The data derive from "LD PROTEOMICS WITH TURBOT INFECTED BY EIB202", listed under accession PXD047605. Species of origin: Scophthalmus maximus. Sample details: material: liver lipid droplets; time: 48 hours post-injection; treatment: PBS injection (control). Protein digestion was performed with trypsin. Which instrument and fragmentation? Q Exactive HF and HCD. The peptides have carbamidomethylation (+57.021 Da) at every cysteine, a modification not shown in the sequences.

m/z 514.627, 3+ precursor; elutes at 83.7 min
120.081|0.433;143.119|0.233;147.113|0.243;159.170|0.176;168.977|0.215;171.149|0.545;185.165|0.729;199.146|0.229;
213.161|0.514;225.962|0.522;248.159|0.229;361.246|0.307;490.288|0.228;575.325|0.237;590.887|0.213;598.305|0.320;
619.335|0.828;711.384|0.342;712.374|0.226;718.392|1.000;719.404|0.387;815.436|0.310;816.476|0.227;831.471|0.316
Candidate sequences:
* VVNPMGLLVEELTK 0.99
PTMs: none
Calculated mass: 1540.8535 Da
Share of listed intensity explained: 65%
Bond coverage: 9 of 13
Ion assignments:
718.392,y6
619.335,y5
185.165,internal LV-28
171.149,a2
213.161,internal LV
711.384,b7
598.305,b6
831.471,y7
361.246,y3
147.113,y1
199.146,b2
248.159,y2
490.288,y4